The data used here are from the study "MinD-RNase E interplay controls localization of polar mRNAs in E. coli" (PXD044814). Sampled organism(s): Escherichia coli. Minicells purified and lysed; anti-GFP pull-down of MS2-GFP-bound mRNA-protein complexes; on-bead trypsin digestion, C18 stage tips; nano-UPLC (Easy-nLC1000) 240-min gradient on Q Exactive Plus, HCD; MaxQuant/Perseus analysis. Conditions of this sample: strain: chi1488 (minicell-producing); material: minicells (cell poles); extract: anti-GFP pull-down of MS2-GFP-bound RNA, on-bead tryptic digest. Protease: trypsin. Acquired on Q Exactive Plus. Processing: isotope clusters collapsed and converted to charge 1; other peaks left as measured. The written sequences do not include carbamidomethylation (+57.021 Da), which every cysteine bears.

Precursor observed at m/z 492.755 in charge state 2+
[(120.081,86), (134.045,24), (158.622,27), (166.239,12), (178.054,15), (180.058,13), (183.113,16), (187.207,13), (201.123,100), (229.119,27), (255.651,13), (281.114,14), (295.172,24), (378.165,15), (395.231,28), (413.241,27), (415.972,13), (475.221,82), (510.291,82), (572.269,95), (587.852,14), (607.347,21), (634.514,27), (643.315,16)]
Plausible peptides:
  EVLAPPPFD (0.99)
Modifications: none
Intensity explained: 77%
Cleavages seen: 7 of 8
Measured neutral mass: 983.495 Da
Assigned peaks: 120.081 (F immonium), 134.045 (y1), 201.123 (a2), 229.119 (b2), 281.114 (y2), 378.165 (y3), 395.231 (b4-H2O), 413.241 (b4), 475.221 (y4), 510.291 (b5), 572.269 (y5), 607.347 (b6), 643.315 (y6)